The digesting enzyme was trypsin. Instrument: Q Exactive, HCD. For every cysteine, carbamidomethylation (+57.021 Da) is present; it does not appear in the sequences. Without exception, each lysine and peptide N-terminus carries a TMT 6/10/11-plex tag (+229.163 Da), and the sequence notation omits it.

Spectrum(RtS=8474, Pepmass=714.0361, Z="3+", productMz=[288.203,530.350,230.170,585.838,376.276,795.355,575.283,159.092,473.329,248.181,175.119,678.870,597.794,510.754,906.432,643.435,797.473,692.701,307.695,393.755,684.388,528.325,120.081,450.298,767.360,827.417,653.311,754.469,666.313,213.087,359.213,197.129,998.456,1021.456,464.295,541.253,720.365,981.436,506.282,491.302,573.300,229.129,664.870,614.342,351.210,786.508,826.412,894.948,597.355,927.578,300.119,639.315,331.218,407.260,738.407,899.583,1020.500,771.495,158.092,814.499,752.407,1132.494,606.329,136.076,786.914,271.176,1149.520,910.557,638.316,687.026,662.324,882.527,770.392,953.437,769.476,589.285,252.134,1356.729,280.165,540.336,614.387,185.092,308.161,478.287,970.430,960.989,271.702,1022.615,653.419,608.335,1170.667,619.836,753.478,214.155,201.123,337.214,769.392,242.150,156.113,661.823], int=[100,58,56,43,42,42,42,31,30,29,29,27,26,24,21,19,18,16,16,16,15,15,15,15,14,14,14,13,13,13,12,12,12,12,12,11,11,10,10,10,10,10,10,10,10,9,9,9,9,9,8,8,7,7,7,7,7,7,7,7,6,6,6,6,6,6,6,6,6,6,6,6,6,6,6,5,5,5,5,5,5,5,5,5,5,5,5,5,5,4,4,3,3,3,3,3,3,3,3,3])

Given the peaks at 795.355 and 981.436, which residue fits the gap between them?
Spacing 186.081 -> tryptophan (W), residue mass 186.079.

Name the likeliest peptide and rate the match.
EFCEWM(ox)IQQIGPK
ID confidence: high, 99%

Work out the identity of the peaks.
m/z 376.28: y1+
m/z 473.33: y2+
m/z 530.35: y3+
m/z 643.44: y4+
m/z 771.50: y5+
m/z 359.21: b1+
m/z 506.28: b2+
m/z 666.31: b3+
m/z 795.36: b4+
m/z 981.44: b5+
m/z 754.47: y5-NH3+
m/z 882.53: y6-NH3+
m/z 664.87: y9-NH3++
m/z 331.22: a1+
m/z 478.29: a2+
m/z 638.32: a3+
m/z 767.36: a4+
m/z 953.44: a5+
m/z 692.70: precursor-CH4SO+++
m/z 120.08: imm(F)
m/z 159.09: imm(W)
m/z 230.17: intact tag

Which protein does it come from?
HLA class II histocompatibility antigen, DM alpha chain (HLA-DMA, P28067), residues 103 to 115.

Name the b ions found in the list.
b1, b2, b3, b4 and b5.

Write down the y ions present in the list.
y1, y2, y3, y4 and y5.